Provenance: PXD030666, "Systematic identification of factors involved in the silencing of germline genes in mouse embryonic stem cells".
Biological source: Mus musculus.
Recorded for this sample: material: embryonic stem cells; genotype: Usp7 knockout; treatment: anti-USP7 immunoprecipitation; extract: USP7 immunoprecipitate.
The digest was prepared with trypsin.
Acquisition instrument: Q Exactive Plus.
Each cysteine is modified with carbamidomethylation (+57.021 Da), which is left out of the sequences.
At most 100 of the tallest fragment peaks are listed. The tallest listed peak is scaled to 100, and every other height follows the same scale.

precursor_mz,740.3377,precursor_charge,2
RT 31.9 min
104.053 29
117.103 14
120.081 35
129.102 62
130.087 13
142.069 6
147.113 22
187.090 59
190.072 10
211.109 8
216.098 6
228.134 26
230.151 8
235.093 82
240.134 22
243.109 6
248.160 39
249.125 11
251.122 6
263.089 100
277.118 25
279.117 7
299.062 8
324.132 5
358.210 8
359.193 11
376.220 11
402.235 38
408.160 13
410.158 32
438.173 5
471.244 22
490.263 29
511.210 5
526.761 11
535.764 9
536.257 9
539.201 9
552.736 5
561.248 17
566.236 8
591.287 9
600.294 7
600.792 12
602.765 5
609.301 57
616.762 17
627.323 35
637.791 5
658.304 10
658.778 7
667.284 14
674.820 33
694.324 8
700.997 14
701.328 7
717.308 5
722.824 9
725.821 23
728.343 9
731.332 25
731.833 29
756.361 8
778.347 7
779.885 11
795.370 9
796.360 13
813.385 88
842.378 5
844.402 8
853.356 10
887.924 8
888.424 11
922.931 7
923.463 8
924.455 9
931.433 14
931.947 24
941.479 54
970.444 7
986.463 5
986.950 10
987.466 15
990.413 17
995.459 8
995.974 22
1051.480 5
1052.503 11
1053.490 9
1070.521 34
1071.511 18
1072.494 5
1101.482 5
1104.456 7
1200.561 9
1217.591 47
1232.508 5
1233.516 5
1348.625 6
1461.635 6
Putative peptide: MMFEKGEHNQTK 99%
Intensity explained: 69%; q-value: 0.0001; Stretches of unproven order: none
Fragment assignments: imm. M = 104.05, imm. F = 120.08, y1-H2O = 129.10, y1-NH3 = 130.09, y1 = 147.11, y2-H2O = 230.15, a2 = 235.09, int. NQ = 243.11, y2 = 248.16, int. FE-CO = 249.13, int. MF-CO = 251.12, b2 = 263.09, int. FE = 277.12, int. MF = 279.12, int. GEH = 324.13, y3-H2O = 358.21, y3-NH3 = 359.19, y3 = 376.22, int. MFE = 408.16, b3 = 410.16, int. GEHN = 438.17, y8²⁺ = 471.24, y4 = 490.26, y9-H2O²⁺ = 526.76, y9²⁺ = 535.76, int. MFEK = 536.26, b4 = 539.20, b9²⁺ = 552.74, y10-H2O²⁺ = 600.29, y10-NH3²⁺ = 600.79, y10²⁺ = 609.30, b10²⁺ = 616.76, y5 = 627.32, b11-NH3²⁺ = 658.78, b5 = 667.28, y11²⁺ = 674.82, prec-H2O²⁺ = 731.33, prec-NH3²⁺ = 731.83, y6 = 756.36, y7-H2O = 795.37, y7-NH3 = 796.36, y7 = 813.39, b7 = 853.36, y8-H2O = 923.46, y8-NH3 = 924.46, y8 = 941.48, b8 = 990.41, y9-H2O = 1052.50, y9-NH3 = 1053.49, y9 = 1070.52, b9 = 1104.46, y10-NH3 = 1200.56, y10 = 1217.59, b10 = 1232.51, b10 13C = 1233.52, y11 = 1348.63